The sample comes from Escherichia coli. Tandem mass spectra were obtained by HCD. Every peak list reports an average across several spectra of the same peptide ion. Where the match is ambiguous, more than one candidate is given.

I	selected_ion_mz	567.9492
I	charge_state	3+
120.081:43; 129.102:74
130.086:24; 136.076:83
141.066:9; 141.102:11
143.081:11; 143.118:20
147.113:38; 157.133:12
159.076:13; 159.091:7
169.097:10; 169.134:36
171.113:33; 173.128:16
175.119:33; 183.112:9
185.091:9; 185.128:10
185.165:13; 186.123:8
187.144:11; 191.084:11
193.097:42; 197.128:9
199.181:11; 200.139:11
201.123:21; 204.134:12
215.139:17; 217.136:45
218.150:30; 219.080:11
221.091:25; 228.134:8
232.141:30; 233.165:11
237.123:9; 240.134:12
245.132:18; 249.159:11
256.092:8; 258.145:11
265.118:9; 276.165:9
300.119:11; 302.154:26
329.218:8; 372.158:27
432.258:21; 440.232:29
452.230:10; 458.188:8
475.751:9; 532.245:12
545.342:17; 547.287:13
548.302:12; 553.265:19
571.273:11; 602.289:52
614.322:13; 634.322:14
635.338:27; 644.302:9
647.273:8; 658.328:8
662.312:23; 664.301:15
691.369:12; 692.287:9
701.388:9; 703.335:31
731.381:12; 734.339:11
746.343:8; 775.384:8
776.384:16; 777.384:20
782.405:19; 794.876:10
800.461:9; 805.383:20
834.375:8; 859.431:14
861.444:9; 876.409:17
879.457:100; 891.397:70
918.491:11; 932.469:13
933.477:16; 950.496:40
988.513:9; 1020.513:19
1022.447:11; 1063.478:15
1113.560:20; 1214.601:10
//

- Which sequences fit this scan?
  IGTDTTYAPFSSKDAK
Conf.: high

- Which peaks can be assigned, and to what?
  879.457: y8, 136.076: immonium Y, 129.102: y1-H2O, 120.081: immonium F, 950.496: y9, 147.113: y1, 171.113: b2, 218.150: y2, 440.232: y8++, 635.338: y6, 130.086: y1-NH3, 662.312: PFSSKD internal, 201.123: y2-NH3, 1113.560: y10, 143.118: a2, 805.383: b8-H2O, 782.405: y7, 933.477: y9-NH3, 547.287: PFSSK internal, 548.302: y5, 200.139: y2-H2O, 571.273: b6-H2O, 734.339: b7-H2O, 794.876: y15++, 1214.601: y11, 475.751: y9++, 861.444: y8-H2O, 658.328: y12++

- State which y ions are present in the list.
  y1, y2, y5, y6, y7, y8, y9, y10, y11, y12 and y15.

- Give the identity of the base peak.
  m/z 879.457 is identified as y8, representing the last 8 residues (PFSSKDAK), charge 1+.

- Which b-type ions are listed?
  b2.

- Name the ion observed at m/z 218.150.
  That peak, m/z 218.150, is y2: the last 2 residues (AK), charge 1+.